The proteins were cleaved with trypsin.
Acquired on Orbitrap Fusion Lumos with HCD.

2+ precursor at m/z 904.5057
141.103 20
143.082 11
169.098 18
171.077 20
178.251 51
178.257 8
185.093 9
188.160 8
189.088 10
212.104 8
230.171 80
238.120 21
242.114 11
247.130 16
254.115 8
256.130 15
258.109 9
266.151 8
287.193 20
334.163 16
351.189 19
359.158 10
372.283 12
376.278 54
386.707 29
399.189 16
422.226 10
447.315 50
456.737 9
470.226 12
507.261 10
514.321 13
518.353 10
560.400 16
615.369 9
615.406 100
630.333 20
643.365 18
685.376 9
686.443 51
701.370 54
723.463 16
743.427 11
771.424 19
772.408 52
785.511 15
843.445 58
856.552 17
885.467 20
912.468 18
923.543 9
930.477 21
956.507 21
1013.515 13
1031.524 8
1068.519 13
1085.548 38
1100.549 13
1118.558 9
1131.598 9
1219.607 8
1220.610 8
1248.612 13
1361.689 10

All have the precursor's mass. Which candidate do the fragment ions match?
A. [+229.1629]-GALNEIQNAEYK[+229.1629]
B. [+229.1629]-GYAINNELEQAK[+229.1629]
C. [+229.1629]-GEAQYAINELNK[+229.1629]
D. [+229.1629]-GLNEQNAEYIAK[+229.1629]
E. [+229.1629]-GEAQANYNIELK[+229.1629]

D, i.e. [+229.1629]-GLNEQNAEYIAK[+229.1629]. Matching b and y ions: 2 for A, 4 for B, 2 for C, 14 for D and 2 for E.

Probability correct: 0.99
Explained peaks:
- y1, 376.278
- y2, 447.315
- y3, 560.400
- y4, 723.463
- y6, 923.543
- b1, 287.193
- b3, 514.321
- b4, 643.365
- b5, 771.424
- b6, 885.467
- b7, 956.507
- b8, 1085.548
- b9, 1248.612
- b10, 1361.689
- b8-17, 1068.519
- a2, 372.283
- a4, 615.369
- a5, 743.427
- a9, 1220.610
- whole tag, 230.171
Probably mixed in: [+229.1629]-AEEAAAASTSTSTSTSTAAVAPAAK[+229.1629], charge 3, m/z 904.15; its peaks: y3 518.353, y4 615.406, b4 630.333, y5 686.443, b5 701.370, b6 772.408, y6 785.511, b7 843.445, y7 856.552, b8 930.477, b9 1031.524, b10 1118.558, b11 1219.607